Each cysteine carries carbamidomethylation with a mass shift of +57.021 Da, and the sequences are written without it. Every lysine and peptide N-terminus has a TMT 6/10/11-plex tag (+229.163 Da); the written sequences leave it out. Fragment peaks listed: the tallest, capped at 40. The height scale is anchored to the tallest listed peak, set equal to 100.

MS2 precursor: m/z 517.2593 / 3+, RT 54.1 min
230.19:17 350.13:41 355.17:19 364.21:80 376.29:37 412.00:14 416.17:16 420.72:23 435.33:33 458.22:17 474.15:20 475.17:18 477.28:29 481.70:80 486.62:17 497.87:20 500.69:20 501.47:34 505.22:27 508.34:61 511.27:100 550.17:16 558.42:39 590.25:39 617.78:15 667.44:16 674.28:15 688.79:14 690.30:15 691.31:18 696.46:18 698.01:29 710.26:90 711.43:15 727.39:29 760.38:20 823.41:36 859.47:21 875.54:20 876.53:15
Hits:
1. GESSHICDFIR (prob. 99%)
Modifications: only the fixed ones
Precursor mass error: +0.2 ppm
Cleavages seen: 8 of 10
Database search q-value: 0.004
Protein: Palmitoyl-protein thioesterase 1 (PPT1, P50897)
Location: 154-164
Specificity: one end was not made by the enzyme
Ions assigned:
y3 435.33
y4 550.17
y5 710.26
y6 823.41
y8^3 350.13
b2 416.17
b4 590.25
b5 727.39
b5^2 364.21
b6^2 420.72
b7^2 500.69
b8^2 558.42
b10^2 688.79
precursor-H2O^3 511.27
y5 iso1 711.43

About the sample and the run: Sample source (organism): Homo sapiens. Sample conditions: material: bronchoalveolar lavage fluid supernatant; mixed groups: active TB pretreatment and end of treatment in one TMT set; extract: albumin and IgG depleted, C18 StageTip fractionated peptides; fraction: fraction 3. Proteins were cut into peptides with trypsin. Spectra were acquired by CID fragmentation; the instrument was Orbitrap Fusion Lumos. Fragment m/z values are accurate only to about 0.5.